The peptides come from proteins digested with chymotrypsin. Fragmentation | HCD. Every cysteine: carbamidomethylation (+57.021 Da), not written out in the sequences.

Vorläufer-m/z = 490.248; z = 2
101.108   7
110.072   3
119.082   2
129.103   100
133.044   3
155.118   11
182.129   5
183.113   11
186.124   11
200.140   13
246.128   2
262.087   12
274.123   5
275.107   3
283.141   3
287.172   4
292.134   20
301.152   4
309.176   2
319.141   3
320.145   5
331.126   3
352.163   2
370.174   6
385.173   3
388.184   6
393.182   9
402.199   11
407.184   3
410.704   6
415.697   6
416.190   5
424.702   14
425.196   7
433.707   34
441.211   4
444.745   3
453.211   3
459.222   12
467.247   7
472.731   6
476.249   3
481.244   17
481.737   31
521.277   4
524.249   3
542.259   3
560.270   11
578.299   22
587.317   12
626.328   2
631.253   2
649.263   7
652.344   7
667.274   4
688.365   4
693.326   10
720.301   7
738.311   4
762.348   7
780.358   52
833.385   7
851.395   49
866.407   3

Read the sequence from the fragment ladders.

At charge 2+, a precursor m/z of 490.248 gives a neutral mass of 978.481 Da.

For the y series, read from the C-terminus and start from water plus a proton (19.018):
y2 292.134: +273.116 = a gap that fits C(+57.02) + L/I, or S + W (order open)
y3 393.182: +101.048 = T
y4 521.277: +128.095 = K
y5 578.299: +57.022 = G
y6 693.326: +115.027 = D
y7 780.358: +87.032 = S
y8 851.395: +71.037 = A
Step from the final y ion to the whole peptide (MH+): 128.09 = K

From the N-terminus, the b series, with one proton (1.007) as its origin:
b2 200.140: +199.133 = a gap that fits A + K (order open)
b3 287.172: +87.032 = S
b4 402.199: +115.027 = D
b5 459.222: +57.023 = G
b6 587.317: +128.095 = K
b7 688.365: +101.048 = T
Interval from the last b ion to the full peptide (MH+ less H2O): 273.11 = a gap that fits C(+57.02) + L/I, or S + W (order open)

These singly charged ions give only part of the sequence: KASDGKT<gap 273.116>.

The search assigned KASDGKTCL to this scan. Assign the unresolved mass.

273.116: C(cam)L, 273.115 by calculation
Its calculated mass is 978.480 Da, and the precursor gives 978.481.

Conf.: 99%
Fragment assignments:
m/z 292.13: y2
m/z 393.18: y3
m/z 521.28: y4
m/z 578.30: y5
m/z 693.33: y6
m/z 780.36: y7
m/z 851.40: y8
m/z 200.14: b2
m/z 287.17: b3
m/z 402.20: b4
m/z 459.22: b5
m/z 587.32: b6
m/z 688.37: b7
m/z 424.70: b8^2+
m/z 274.12: y2-H2O
m/z 762.35: y7-H2O
m/z 833.39: y8-H2O
m/z 182.13: b2-H2O
m/z 183.11: b2-NH3
m/z 385.17: b4-NH3
m/z 441.21: b5-H2O
m/z 415.70: b8-H2O^2+
m/z 416.19: b8-NH3^2+
m/z 101.11: a1
m/z 481.24: precursor-H2O^2+
m/z 481.74: precursor-NH3^2+
m/z 186.12: int. GK
m/z 262.09: int. TC
m/z 301.15: int. DGK
m/z 331.13: int. ASDG
m/z 388.18: int. SDGK
m/z 133.04: imm. C(cam)